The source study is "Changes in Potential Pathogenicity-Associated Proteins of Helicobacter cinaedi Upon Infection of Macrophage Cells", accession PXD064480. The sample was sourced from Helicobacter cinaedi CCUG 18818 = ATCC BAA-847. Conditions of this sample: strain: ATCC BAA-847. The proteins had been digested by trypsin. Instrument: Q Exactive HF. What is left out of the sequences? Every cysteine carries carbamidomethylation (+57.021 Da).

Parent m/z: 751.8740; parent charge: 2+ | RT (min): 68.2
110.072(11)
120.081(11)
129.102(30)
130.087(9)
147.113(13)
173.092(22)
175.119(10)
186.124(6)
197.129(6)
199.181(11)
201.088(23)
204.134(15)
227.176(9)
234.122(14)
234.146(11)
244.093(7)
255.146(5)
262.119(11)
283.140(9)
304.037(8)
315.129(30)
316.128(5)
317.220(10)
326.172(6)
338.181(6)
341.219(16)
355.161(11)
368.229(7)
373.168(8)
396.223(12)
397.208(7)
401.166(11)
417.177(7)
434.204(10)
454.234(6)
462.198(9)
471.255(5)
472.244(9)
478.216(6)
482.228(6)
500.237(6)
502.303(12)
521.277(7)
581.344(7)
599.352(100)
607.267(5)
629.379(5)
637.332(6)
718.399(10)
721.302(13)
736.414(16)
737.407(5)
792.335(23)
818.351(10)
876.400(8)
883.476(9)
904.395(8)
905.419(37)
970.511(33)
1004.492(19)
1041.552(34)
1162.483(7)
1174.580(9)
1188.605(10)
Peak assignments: 147.113 is y1, 204.134 is y2, 317.220 is y3, 502.303 is y6, 599.352 is y7, 736.414 is y8, 883.476 is y9, 970.511 is y10, 1041.552 is y11, 521.277 is y11++, 1188.605 is y12, 201.088 is b2, 315.129 is b3, 462.198 is b4, 904.395 is b8, 129.102 is y1-H2O, 130.087 is y1-NH3, 186.124 is y2-H2O, 173.092 is a2, 434.204 is a4, 876.400 is a8, 234.122 is internal-NF-CO, 244.093 is internal-EN, 262.119 is internal-NF, 283.140 is internal-PGGA, 396.223 is internal-PGGAL, 110.072 is immonium H, 120.081 is immonium F
ID: AENFASFHPGGALGK - high, 99%
Calculated mass: 1501.7314 Da; Share of listed intensity explained: 59%; Bond coverage: 11 of 14; Protein match: Arabinose 5-phosphate isomerase (kdsD, A0AAI8QHB8); Protein positions: 181-195; Organism: Helicobacter cinaedi; Neutral mass: 1501.733 Da